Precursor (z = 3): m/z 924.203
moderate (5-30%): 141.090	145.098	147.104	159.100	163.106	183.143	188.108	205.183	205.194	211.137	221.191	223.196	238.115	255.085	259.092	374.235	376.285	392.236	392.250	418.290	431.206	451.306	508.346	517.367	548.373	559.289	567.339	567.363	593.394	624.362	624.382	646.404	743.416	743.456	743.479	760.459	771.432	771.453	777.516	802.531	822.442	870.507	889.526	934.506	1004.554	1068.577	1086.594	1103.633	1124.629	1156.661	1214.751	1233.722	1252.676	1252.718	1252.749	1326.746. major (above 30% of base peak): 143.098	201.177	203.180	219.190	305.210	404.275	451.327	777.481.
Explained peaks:
451.327,y1 +K[+304.2054]
593.394,y3 +AA
777.481,y5 +PS
1252.676,y10
404.275,b1 +[+304.2054]-V
567.339,b2 +Y
624.362,b3 +G
771.432,b4 +F
870.507,b5 +V
1086.594,b7 +SE
760.459,y5-17
1068.577,b7-18
376.285,a1
305.210,whole tag
Putative peptide: [+304.2054]-VYGFVSEK[+304.2054]PGSSFPSAAK[+304.2054]
Probability: 99%
Monoisotopic mass: 2769.5469 Da
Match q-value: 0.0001
Protein match: Translation elongation factor EF1B beta/delta subunit guanine nucleotide exchange domain-containing protein (Ahy_B03g068326, A0A445A9D0)
Protein's organism: Arachis hypogaea
Order not shown by the fragments: S6-E7, P9-F13, P14-S15

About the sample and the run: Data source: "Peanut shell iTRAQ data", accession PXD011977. In terms of species, the sample is from Arachis hypogaea. The sample: run type: fraction series; material: shell; extract: high-pH reversed-phase peptide fraction; itraq channels: mixed treatment conditions. Cleavage enzyme: trypsin. Tandem mass spectra were obtained on TripleTOF 5600.